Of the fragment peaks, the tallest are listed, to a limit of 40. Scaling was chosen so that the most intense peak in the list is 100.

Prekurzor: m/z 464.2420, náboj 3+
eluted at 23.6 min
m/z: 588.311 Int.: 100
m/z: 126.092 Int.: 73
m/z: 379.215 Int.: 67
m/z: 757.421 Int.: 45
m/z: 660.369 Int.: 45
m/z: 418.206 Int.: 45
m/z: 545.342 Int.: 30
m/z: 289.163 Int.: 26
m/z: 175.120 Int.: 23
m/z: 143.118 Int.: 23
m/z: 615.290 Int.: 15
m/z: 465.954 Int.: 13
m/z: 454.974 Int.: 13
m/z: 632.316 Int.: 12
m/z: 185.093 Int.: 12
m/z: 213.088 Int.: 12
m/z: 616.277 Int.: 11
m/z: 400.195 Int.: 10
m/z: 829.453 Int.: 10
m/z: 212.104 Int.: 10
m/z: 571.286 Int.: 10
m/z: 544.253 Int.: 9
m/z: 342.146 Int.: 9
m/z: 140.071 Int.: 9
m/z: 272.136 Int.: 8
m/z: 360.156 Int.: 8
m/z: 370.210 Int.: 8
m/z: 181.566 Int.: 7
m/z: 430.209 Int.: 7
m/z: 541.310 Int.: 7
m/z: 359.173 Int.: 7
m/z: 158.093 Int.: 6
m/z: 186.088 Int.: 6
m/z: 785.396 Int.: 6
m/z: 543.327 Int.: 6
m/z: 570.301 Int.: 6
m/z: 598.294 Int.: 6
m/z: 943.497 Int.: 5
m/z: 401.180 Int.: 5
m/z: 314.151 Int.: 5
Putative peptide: QTFANAK(ac)K(ac)ENR, 90%
PTMs: acetylation on K7 and acetylation on K8
Share of listed intensity explained: 60%
Backbone bonds with an ion: 6 of 10
Measured neutral mass: 1389.704 Da
Fragment assignments:
m/z: 588.311 Int.: 100 y4
m/z: 126.092 Int.: 73 imm K(ac)-17
m/z: 379.215 Int.: 67 unassigned
m/z: 757.421 Int.: 45 unassigned
m/z: 660.369 Int.: 45 unassigned
m/z: 418.206 Int.: 45 y3
m/z: 545.342 Int.: 30 unassigned
m/z: 289.163 Int.: 26 y2
m/z: 175.120 Int.: 23 y1
m/z: 143.118 Int.: 23 imm K(ac)
m/z: 615.290 Int.: 15 b6-18
m/z: 465.954 Int.: 13 unassigned
m/z: 454.974 Int.: 13 unassigned
m/z: 632.316 Int.: 12 unassigned
m/z: 185.093 Int.: 12 unassigned
m/z: 213.088 Int.: 12 b2-17
m/z: 616.277 Int.: 11 b6-17
m/z: 400.195 Int.: 10 y3-18
m/z: 829.453 Int.: 10 y6
m/z: 212.104 Int.: 10 b2-18
m/z: 571.286 Int.: 10 y4-17
m/z: 544.253 Int.: 9 b5-18
m/z: 342.146 Int.: 9 unassigned
m/z: 140.071 Int.: 9 unassigned
m/z: 272.136 Int.: 8 y2-17
m/z: 360.156 Int.: 8 b3-17
m/z: 370.210 Int.: 8 unassigned
m/z: 181.566 Int.: 7 unassigned
m/z: 430.209 Int.: 7 b4-18
m/z: 541.310 Int.: 7 unassigned
m/z: 359.173 Int.: 7 b3-18
m/z: 158.093 Int.: 6 y1-17
m/z: 186.088 Int.: 6 internal AN
m/z: 785.396 Int.: 6 b7-18
m/z: 543.327 Int.: 6 unassigned
m/z: 570.301 Int.: 6 y4-18
m/z: 598.294 Int.: 6 unassigned
m/z: 943.497 Int.: 5 y7
m/z: 401.180 Int.: 5 y3-17
m/z: 314.151 Int.: 5 unassigned

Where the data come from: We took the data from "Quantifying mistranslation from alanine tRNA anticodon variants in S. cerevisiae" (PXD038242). Derived from Saccharomyces cerevisiae. The study measures how much alanine is wrongly incorporated into yeast proteins when cells express one of 57 alanine tRNAs with altered anticodons. Each strain carries a single-copy plasmid with one tRNA variant under doxycycline induction, and the proteome is analysed by LC-MS/MS to detect substitutions of the codon-specified amino acid by alanine. Conditions of this sample: material: cells; medium: medium lacking leucine and uracil. enzyme=trypsin. MS/MS on Orbitrap Eclipse, fragmentation by HCD.